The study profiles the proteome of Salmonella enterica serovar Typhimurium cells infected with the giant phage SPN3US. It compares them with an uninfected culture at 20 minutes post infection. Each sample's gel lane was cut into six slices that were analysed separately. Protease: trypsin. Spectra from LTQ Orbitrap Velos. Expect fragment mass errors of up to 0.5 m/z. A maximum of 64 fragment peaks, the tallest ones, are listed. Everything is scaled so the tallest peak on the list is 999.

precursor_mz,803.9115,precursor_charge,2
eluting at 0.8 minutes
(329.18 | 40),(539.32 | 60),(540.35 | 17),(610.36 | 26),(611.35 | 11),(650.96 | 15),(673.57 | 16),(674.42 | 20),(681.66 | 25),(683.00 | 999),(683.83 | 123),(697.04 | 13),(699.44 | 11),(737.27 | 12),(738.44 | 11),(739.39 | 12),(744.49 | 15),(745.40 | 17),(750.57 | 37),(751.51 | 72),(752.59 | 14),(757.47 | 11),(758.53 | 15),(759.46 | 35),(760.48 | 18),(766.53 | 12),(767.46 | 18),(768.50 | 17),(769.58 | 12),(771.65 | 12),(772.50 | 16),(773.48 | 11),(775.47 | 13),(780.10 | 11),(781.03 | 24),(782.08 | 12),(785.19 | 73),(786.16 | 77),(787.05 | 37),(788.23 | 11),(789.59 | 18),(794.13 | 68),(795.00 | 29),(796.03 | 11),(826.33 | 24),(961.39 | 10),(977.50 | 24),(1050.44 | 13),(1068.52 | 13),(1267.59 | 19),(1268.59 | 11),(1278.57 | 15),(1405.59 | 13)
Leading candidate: ELPPPASM(+15.99)SAAPLPGR (high)
Modified residues: oxidation on M8; Formula: C70H115N19O22S; Calculated mass: 1605.8185 Da; Precursor error: -6.2 ppm; Bonds covered: 4 of 15; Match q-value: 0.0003; Measured neutral mass: 1605.808 Da; Stretches of unproven order: E1-L2, P3-A10, P12-L13, P14-R16
Peaks accounted for: 329.18 (y3), 539.32 (y5), 540.35 (y5 isotope), 610.36 (y6), 611.35 (y6 isotope), 683.00 (y14++), 751.51 (y8-NH3), 752.59 (y8-NH3 isotope)